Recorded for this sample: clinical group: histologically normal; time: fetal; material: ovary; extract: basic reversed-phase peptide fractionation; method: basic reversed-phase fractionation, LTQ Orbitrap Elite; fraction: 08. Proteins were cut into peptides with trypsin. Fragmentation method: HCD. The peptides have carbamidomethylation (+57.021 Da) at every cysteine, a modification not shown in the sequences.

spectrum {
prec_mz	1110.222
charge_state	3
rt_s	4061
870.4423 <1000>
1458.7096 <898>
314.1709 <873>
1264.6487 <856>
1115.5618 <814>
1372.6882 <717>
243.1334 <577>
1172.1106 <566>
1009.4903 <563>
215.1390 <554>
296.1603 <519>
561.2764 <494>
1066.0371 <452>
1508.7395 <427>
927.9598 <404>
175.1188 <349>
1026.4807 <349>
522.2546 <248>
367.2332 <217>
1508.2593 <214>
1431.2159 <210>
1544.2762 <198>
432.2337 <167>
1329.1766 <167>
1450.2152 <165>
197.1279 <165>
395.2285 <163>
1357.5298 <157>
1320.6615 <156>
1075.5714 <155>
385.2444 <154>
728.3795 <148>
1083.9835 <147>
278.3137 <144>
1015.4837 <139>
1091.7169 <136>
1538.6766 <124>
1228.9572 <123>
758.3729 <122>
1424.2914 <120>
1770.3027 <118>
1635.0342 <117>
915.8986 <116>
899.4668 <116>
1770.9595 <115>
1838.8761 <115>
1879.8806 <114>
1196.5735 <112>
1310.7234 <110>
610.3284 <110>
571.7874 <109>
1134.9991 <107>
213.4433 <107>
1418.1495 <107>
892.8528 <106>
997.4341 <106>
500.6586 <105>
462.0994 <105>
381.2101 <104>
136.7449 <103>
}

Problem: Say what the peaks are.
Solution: y15²⁺ 870.4423; y26²⁺ 1458.7096; b3 314.1709; y22²⁺ 1264.6487; y19²⁺ 1115.5618; y24²⁺ 1372.6882; b2 243.1334; y20²⁺ 1172.1106; y17²⁺ 1009.4903; a2 215.1390; b3-H2O 296.1603; y4 561.2764; y18²⁺ 1066.0371; y16²⁺ 927.9598; y1 175.1188; y8-NH3 1026.4807; y8²⁺ 522.2546; y27²⁺ 1508.2593; y3 432.2337; y23²⁺ 1329.1766; y26-NH3²⁺ 1450.2152; VP internal 197.1279; b4-H2O 395.2285; y23-NH3²⁺ 1320.6615; y10-NH3 1196.5735; y9²⁺ 571.7874

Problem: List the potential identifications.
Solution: EIAVGDSEGQIVIYDVGEQIAVPRNDEWAR 99%

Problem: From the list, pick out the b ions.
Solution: b2 and b3.

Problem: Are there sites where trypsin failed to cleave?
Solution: Yes: after R24 (1 in all).

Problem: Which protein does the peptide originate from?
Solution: Cytoplasmic dynein 1 intermediate chain 2 (DYNC1I2, Q13409), residues 584 to 613.

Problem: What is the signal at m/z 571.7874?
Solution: You are looking at y9²⁺ at m/z 571.7874, which corresponds to the last 9 residues (VPRNDEWAR), charge 2+.